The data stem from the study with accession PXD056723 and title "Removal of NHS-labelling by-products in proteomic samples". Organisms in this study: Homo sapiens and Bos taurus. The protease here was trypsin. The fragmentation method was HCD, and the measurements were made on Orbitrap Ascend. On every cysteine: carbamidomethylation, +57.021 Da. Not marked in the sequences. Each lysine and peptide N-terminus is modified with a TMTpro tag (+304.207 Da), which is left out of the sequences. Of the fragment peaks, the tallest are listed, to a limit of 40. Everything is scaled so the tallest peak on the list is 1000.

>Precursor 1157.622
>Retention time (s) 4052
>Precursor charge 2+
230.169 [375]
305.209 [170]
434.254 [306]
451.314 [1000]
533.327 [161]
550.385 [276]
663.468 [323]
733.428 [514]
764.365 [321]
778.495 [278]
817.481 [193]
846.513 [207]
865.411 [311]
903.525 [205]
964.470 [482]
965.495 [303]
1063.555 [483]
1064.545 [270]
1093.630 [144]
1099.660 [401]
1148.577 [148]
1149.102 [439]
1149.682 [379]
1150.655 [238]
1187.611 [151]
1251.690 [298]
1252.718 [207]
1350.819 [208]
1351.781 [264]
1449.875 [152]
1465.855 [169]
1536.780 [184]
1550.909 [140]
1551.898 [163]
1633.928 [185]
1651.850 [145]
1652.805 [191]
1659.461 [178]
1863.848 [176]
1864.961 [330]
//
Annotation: 451.314 [y1]; 550.385 [y2]; 663.468 [y3]; 778.495 [y4]; 1093.630 [y7]; 1150.655 [y8]; 1251.690 [y9]; 1449.875 [y11]; 1550.909 [y12]; 434.254 [b1]; 764.365 [b4]; 865.411 [b5]; 964.470 [b6]; 1063.555 [b7]; 1536.780 [b12]; 1149.102 [parent-NH3++]; 305.209 [cleaved tag]
Suggested sequence: ENSETVVTGSLDDLVK
Chance of being right: 99%
Chemical formula: C87[13C]14H170N20[15N]4O36 | Theoretical neutral mass: 2313.2561 Da | Bonds covered: 11 of 15 | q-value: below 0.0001 | Observed mass: 2313.229 Da | Order not shown by the fragments: N2-E4, S10-D12